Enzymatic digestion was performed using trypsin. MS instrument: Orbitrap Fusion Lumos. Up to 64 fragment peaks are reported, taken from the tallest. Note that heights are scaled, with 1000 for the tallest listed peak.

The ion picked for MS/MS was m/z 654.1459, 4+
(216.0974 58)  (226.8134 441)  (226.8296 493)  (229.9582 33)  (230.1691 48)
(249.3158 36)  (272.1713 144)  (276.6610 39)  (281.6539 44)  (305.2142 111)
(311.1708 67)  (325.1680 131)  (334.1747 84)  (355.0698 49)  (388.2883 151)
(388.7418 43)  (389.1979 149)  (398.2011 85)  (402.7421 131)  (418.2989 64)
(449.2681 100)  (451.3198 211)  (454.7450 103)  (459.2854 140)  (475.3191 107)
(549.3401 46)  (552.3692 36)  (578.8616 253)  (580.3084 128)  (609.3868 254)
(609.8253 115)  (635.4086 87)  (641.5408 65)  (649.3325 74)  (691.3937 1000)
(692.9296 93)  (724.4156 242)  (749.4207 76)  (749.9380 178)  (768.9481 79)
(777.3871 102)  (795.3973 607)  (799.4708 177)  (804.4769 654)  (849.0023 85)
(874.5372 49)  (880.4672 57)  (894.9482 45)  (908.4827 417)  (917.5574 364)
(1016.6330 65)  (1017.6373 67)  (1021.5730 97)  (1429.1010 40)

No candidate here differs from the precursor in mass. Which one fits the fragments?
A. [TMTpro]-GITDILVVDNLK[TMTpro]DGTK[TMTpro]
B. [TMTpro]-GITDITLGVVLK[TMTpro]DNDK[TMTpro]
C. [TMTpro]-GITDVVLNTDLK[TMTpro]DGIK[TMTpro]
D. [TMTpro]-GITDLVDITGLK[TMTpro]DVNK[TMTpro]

Answer: A ([TMTpro]-GITDILVVDNLK[TMTpro]DGTK[TMTpro]).

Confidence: confident, 99%
Annotation: 691.3937 b4, 804.4769 b5, 917.5574 b6, 609.3868 y3, 578.8616 y5²⁺, 724.4156 y4, 451.3198 y1, 749.9380 y8²⁺, 799.4708 y9²⁺, 305.2142 tag ion, 475.3191 b2, 635.4086 y6²⁺, 849.0023 y10²⁺, 1017.6373 b7 13C, 1016.6330 b7, 552.3692 y2